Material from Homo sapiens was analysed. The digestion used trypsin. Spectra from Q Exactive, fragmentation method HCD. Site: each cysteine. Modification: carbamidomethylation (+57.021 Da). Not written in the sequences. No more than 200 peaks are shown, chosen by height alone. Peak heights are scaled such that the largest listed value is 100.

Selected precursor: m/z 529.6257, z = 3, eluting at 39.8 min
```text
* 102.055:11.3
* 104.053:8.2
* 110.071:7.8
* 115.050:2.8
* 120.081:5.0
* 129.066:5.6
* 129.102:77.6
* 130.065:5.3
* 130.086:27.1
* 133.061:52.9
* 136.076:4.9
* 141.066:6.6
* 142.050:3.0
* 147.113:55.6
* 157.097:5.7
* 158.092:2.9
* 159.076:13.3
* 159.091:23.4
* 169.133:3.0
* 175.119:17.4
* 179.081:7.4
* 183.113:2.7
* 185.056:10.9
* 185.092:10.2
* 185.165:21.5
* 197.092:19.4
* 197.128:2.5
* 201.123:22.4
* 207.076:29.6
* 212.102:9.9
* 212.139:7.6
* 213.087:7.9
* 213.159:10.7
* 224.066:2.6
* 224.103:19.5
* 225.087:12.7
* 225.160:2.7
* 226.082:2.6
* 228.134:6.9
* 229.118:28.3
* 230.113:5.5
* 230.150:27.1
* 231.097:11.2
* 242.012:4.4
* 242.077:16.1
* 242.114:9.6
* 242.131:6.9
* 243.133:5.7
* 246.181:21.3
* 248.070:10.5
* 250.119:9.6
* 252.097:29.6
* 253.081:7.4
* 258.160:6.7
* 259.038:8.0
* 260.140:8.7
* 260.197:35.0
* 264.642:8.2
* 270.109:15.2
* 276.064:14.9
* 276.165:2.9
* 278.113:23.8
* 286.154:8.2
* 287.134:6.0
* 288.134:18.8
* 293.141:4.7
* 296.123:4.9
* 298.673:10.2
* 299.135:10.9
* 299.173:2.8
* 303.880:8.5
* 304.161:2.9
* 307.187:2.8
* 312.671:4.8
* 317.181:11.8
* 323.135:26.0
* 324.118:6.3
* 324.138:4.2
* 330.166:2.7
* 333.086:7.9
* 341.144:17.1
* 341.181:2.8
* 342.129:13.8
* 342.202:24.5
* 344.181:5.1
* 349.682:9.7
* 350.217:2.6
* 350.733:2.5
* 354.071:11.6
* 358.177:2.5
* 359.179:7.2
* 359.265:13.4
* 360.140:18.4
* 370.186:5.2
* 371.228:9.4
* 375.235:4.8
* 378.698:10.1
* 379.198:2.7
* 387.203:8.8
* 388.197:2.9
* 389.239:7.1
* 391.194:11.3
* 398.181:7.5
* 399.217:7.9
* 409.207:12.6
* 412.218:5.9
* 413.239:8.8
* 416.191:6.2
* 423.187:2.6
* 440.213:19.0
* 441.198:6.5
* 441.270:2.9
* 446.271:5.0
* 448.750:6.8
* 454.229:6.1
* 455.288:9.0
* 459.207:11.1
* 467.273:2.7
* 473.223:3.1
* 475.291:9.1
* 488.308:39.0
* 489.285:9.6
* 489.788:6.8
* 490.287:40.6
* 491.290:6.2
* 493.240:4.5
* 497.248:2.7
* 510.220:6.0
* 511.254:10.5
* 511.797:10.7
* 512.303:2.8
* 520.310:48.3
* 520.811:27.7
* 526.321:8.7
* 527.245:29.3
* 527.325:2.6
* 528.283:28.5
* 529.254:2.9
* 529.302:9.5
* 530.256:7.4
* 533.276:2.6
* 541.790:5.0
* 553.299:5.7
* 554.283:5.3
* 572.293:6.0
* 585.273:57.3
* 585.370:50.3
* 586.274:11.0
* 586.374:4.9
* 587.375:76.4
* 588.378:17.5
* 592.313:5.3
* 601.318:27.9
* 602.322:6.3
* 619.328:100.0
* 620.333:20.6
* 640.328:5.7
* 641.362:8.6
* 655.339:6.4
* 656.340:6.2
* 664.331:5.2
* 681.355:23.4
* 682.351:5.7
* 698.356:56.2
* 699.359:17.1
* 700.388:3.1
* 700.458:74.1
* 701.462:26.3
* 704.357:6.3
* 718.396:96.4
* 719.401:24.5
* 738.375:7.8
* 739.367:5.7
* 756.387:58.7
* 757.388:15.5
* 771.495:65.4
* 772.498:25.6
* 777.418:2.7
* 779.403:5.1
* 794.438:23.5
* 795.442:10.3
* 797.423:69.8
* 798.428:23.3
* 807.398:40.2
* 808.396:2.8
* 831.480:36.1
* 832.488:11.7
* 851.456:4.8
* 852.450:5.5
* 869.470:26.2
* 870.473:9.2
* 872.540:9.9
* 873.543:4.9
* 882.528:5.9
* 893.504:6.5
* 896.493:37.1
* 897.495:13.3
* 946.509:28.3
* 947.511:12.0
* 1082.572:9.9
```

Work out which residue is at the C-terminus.
That is lysine (K).

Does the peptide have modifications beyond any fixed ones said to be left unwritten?
Nope.

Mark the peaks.
147.113: y_1 | 260.197: y_2 | 389.239: y_3 | 490.287: y_4 | 619.328: y_5 | 718.396: y_6 | 831.480: y_7 | 946.509: y_8 | 230.150: b_2 | 317.181: b_3 | 264.642: b_5^2 | 641.362: b_6 | 756.387: b_7 | 378.698: b_7^2 | 869.470: b_8 | 129.102: y_1-18 | 130.086: y_1-17 | 371.228: y_3-18 | 601.318: y_5-18 | 700.388: y_6-18 | 212.139: b_2-18 | 511.254: b_5-17 | 312.671: b_6-17^2 | 738.375: b_7-18 | 739.367: b_7-17 | 370.186: b_7-17^2 | 851.456: b_8-18 | 852.450: b_8-17 | 655.339: b_12-18^2 | 299.135: int SPN | 330.166: int VET | 342.129: int ETE-18 | 342.202: int LDL | 344.181: int TEI | 360.140: int ETE | 412.218: int SPNL | 440.213: int PNLD | 441.270: int LDLV | 459.207: int VETE | 473.223: int ETEI | 553.299: int PNLDL | 102.055: immonium E | 379.198: b_7^2 M+1 | 491.290: y_4 M+1 | 602.322: y_5-18 M+1 | 620.333: y_5 M+1 | 719.401: y_6 M+1 | 757.388: b_7 M+1 | 832.488: y_7 M+1 | 870.473: b_8 M+1 | 947.511: y_8 M+1

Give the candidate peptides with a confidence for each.
TKSPNLDLVETEIK
ID confidence: 99%
Further peaks fit a co-eluting peptide: DCGATWVVLGHSER (3+, m/z 529.58): 175.119: y_1 | 276.064: b_2 | 304.161: y_2 | 333.086: b_3 | 391.194: y_3 | 585.273: y_5 | 698.356: y_6 | 797.423: y_7 | 896.493: y_8 | 1082.572: y_9